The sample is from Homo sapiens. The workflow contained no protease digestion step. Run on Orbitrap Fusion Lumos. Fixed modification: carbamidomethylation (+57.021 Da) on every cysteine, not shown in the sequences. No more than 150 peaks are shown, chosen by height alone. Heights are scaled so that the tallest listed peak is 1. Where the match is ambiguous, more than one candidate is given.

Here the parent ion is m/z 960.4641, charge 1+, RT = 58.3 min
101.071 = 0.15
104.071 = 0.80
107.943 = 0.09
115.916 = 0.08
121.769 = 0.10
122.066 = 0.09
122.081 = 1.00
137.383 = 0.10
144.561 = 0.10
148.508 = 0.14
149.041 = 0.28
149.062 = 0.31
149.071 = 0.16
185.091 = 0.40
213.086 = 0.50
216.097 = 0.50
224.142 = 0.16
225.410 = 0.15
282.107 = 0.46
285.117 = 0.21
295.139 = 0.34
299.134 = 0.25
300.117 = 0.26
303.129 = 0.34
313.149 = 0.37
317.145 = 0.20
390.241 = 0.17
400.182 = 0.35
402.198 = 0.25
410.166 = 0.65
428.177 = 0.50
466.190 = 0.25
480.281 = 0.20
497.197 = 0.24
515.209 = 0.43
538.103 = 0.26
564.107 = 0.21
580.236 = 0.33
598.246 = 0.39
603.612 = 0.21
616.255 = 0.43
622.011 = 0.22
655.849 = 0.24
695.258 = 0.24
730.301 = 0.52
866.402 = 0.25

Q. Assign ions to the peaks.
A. 213.086 is b2+ +DP; 300.117 is b3+ +S; 428.177 is b4+ +Q; 515.209 is b5+ +S; 616.255 is b6+ +T; 730.301 is b7+ +N; 410.166 is b4-H2O+; 497.197 is b5-H2O+; 598.246 is b6-H2O+; 185.091 is a2+; 400.182 is a4+; 285.117 is int(SQS-H2O); 295.139 is int(PSQ-H2O); 299.134 is int(QST-H2O); 303.129 is int(SQS); 313.149 is int(PSQ); 317.145 is int(QST); 402.198 is int(STNV); 101.071 is immonium Q

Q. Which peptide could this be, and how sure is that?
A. DPSQSTNVL
Reliability: 99%

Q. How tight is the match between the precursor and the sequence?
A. Expected m/z 960.4633; deviation +0.9 ppm.

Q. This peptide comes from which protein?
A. Immunoglobulin G-binding protein A (spa, P38507, Staphylococcus aureus), residues 132 to 140.

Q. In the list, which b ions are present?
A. b2, b3, b4, b5, b6 and b7.